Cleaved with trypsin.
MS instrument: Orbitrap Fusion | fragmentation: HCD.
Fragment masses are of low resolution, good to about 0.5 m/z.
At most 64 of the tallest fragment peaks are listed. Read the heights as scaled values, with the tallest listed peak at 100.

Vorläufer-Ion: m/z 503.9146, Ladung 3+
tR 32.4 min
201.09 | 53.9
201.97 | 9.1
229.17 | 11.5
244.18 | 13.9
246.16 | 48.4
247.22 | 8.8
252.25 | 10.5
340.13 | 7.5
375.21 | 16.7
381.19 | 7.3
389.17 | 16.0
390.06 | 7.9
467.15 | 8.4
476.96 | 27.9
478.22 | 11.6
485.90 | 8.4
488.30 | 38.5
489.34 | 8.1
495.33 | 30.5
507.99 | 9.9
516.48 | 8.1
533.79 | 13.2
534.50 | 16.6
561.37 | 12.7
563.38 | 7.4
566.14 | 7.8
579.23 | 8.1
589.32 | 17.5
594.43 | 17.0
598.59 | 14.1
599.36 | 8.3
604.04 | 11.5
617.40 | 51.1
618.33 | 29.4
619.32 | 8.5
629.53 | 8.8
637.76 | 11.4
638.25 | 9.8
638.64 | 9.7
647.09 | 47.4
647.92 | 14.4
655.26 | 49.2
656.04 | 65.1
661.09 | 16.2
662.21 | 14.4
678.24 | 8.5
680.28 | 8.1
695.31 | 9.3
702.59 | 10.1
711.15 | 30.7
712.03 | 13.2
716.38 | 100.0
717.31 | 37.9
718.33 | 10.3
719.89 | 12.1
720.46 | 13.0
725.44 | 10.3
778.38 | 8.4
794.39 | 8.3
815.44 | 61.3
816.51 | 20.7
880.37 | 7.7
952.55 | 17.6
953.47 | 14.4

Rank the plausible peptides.
AENENHVVELEAR, 0.99

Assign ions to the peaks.
b2 (201.09), y2-NH3 (229.17), y2 (246.16), y3 (375.21), y8++ (476.96), y4 (488.30), y4 isotope (489.34), y9++ (533.79), y10++ (598.59), y5 (617.40), y11++ (655.26), b6 (695.31), y6 (716.38), y6 isotope (717.31), y12++ (719.89), b7 (794.39), y7 (815.44), y7 isotope (816.51), y8 (952.55)

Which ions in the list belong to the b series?
b2, b6 and b7.

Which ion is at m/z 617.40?
m/z 617.40: y5, the last 5 residues (ELEAR), charge 1+.